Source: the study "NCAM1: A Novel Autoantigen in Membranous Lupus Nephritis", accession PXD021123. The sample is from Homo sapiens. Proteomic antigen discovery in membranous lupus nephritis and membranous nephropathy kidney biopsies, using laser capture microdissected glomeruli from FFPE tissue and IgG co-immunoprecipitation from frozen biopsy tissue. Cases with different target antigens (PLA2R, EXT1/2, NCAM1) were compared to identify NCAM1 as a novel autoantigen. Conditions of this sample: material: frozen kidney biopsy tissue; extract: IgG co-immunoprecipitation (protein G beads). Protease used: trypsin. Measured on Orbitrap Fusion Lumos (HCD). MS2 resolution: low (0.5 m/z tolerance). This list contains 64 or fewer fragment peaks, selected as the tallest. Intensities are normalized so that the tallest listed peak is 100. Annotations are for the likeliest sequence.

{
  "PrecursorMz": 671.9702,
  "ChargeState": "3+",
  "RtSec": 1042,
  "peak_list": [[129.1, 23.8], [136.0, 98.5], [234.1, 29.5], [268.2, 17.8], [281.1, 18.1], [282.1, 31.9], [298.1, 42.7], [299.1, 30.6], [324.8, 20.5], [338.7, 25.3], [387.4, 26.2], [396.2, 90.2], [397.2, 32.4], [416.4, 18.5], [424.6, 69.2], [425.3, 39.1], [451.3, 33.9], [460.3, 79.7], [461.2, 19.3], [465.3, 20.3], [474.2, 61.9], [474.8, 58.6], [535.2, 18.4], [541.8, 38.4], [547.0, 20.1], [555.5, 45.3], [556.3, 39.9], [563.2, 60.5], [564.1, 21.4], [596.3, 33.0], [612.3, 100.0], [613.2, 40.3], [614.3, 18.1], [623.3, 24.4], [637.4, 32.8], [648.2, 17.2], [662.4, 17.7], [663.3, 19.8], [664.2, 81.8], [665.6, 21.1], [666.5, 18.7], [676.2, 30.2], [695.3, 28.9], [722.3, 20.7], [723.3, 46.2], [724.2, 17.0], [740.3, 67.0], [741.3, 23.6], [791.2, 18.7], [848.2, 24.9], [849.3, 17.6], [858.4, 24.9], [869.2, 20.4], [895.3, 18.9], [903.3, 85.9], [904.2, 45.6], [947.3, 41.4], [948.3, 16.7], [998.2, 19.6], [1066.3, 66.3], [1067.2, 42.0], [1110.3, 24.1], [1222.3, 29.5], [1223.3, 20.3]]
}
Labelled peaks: 425.3: y(7)++ | 474.8: y(8)++ | 612.3: y(10)++ | 740.3: y(12)++ | 848.2: y(15)++ | 535.2: b(6) | 460.3: b(9)++ | 1066.3: b(10) | 648.2: b(12)++ | 869.2: b(16)++ | 451.3: b(9)-H2O++ | 663.3: y(5) or b(7) | 676.2: b(13)++ or y(11)++ | 791.2: b(8) or y(13)++ | 1067.2: b(10) 13C
Potential peptides: {"TSMGGTQQQFVEGVRMEE": "medium, 75%"}